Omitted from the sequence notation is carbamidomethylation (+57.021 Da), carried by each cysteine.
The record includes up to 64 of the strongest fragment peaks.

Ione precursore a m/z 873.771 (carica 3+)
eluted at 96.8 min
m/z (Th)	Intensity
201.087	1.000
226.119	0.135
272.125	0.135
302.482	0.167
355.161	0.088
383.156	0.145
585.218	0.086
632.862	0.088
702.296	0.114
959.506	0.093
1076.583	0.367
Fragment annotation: {"b2": 201.087, "b3": 272.125, "b4-H2O": 383.156, "b6-H2O": 585.218, "b7": 702.296, "y18^2": 959.506, "y9": 1076.583}
Putative peptide: EAAESDVIVMAAAVADYRPVAVSER
Reliability: 60%
Other candidates: -

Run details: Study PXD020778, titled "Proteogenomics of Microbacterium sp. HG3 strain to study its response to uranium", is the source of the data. organism=Microbacterium sp. The sample: strain: HG3. The proteins had been digested by trypsin. The data come from Q Exactive HF.